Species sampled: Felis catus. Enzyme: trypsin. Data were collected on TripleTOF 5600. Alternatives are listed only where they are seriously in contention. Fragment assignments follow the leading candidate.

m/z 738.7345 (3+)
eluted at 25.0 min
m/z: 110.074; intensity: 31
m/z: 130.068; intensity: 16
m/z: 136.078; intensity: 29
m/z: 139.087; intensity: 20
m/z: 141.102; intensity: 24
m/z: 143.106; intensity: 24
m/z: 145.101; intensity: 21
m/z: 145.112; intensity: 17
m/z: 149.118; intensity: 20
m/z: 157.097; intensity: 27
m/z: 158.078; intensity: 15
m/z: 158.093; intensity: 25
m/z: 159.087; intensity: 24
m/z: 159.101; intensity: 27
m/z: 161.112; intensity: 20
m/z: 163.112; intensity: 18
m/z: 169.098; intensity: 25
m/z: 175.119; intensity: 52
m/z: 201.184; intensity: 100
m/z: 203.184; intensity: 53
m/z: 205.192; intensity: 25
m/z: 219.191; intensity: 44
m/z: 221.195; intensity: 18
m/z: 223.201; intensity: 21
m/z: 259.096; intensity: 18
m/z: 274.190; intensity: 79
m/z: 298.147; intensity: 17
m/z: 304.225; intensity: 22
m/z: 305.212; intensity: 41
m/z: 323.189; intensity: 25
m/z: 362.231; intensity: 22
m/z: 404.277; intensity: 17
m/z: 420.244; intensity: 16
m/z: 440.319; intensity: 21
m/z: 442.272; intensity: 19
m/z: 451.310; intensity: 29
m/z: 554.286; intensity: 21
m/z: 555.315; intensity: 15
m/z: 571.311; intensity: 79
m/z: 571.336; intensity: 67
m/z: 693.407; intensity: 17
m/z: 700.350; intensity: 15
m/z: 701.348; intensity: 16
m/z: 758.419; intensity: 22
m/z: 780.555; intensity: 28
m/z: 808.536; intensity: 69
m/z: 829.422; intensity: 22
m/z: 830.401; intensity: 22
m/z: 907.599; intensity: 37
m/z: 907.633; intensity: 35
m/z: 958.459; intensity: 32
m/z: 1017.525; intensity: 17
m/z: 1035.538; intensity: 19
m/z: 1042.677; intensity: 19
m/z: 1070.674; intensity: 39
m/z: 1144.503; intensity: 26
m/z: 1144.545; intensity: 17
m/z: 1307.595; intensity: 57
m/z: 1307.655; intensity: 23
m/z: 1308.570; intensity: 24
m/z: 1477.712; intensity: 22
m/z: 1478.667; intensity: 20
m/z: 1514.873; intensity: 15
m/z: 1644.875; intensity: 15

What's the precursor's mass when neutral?
Evaluating 3 × (m/z − 1.00728) gives 2213.182 Da.

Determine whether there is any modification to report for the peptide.
Yes, the peptide bears an iTRAQ 8-plex tag on the N-terminus and an iTRAQ 8-plex tag on K1.

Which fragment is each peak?
mz,ion
175.119,y1 +R
274.190,y2 +V
571.311,y5 +PAE
700.350,y6 +E
958.459,y8 +EE
1144.545,y9 +W
1307.595,y10 +Y
1477.712,y12 +AV
808.536,b2 +(itraq8)-K(itraq8)A
907.633,b3 +V
1070.674,b4 +Y
693.407,b6²⁺ +WE
1514.873,b7 +E
158.093,y1-NH3
554.286,y5-NH3
780.555,a2
136.078,imm(Y)
305.212,intact tag

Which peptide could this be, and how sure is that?
(itraq8)-K(itraq8)AVYWEEEPAEVR
Probability: 0.99

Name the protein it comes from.
DDHD domain-containing protein (SEC23IP, A0ABI7X0V6), residues 333 to 345.